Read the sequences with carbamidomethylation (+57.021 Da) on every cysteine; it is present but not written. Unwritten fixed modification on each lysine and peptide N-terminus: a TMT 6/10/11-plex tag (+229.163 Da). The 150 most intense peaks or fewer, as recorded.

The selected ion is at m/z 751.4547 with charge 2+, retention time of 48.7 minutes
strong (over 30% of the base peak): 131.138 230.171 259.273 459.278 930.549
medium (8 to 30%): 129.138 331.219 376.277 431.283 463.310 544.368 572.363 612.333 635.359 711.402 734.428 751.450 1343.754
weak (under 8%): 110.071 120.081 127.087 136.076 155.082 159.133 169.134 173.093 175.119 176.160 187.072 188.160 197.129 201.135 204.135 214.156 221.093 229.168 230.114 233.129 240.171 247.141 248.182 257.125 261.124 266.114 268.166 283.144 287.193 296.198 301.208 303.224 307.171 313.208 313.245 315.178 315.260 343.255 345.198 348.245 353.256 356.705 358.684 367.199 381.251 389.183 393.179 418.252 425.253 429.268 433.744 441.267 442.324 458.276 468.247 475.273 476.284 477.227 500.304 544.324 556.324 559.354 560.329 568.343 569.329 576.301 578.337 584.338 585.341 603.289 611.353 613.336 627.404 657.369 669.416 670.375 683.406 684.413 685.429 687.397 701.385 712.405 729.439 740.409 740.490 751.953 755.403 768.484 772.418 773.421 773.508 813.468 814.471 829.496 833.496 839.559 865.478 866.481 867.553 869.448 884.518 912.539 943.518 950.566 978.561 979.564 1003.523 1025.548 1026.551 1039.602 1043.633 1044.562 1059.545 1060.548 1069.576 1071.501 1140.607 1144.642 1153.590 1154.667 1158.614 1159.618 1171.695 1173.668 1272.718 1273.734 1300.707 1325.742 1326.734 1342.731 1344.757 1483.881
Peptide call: TQIPVVGDSK
Conf.: 99%
Modifications: only the fixed ones
Molecular formula: C61[13C]8H118N14[15N]2O20
Precursor error: +2.1 ppm
Matched intensity: 49%
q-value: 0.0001
Taxon: Bacillus subtilis
Neutral mass: 1500.895 Da
Stretches of unproven order: none
Peak assignments: 376.28 -> y(1); 463.31 -> y(2); 578.34 -> y(3); 635.36 -> y(4); 734.43 -> y(5); 833.50 -> y(6); 930.55 -> y(7); 1043.63 -> y(8); 1171.70 -> y(9); 331.22 -> b(1); 459.28 -> b(2); 572.36 -> b(3); 669.42 -> b(4); 768.48 -> b(5); 867.55 -> b(6); 1039.60 -> b(8); 560.33 -> y(3)-H2O; 912.54 -> y(7)-H2O; 1154.67 -> y(9)-NH3; 441.27 -> b(2)-H2O; 303.22 -> a(1); 431.28 -> a(2); 544.37 -> a(3); 740.49 -> a(5); 839.56 -> a(6); 169.13 -> internal PV-CO; 197.13 -> internal PV; 296.20 -> internal PVV; 468.25 -> internal PVVGD; 230.17 -> tag ion; 129.14 -> reporter; 131.14 -> reporter

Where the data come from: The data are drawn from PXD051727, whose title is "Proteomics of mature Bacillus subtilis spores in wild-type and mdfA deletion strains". Sample from Bacillus subtilis PY79. Recorded for this sample: strain: PY79; material: mature spores; extract: high pH reversed-phase peptide fraction; fraction: 4. Digested with trypsin. Recorded on Orbitrap Fusion.